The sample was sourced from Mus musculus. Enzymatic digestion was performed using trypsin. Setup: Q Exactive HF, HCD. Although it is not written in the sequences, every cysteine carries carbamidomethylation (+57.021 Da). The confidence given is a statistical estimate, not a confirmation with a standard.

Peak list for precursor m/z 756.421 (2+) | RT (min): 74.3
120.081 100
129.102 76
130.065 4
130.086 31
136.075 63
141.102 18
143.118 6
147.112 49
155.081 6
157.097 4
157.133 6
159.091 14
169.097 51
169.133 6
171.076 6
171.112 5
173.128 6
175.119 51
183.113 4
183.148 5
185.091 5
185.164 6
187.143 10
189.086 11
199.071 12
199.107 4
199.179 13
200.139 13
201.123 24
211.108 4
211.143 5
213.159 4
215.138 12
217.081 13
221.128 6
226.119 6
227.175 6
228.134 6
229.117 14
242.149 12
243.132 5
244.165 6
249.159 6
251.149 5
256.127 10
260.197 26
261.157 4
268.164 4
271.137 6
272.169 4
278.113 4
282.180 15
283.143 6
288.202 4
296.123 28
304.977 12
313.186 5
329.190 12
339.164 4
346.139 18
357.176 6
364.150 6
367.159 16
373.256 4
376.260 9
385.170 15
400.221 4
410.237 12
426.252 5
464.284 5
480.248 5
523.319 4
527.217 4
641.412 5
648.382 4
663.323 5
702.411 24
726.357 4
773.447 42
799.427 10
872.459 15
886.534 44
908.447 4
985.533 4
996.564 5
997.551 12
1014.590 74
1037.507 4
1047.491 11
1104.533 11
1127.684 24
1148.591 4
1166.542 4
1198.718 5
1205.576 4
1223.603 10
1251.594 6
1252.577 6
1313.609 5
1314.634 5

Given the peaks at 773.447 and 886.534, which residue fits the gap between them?
Peak-to-peak difference 113.087; matches leucine or isoleucine (L/I), residue mass 113.084.

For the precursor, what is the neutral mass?
First m/z − 1.00728, then × 2: 1510.827 Da.

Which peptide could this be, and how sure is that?
ESPAIQLASLEVVR
Conf.: very strong

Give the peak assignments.
1014.590: y9
175.119: y1
886.534: y8
773.447: y7
296.123: b3-H2O
1127.684: y10
702.411: y6
367.159: b4-H2O
385.170: b4
282.180: internal PAI
217.081: b2
199.071: b2-H2O
410.237: internal PAIQ
997.551: y9-NH3
189.086: a2
256.127: internal SPA
357.176: a4
1198.718: y11
480.248: b5-H2O
313.186: internal AIQ
523.319: internal PAIQL
648.382: y12(2+)
373.256: y3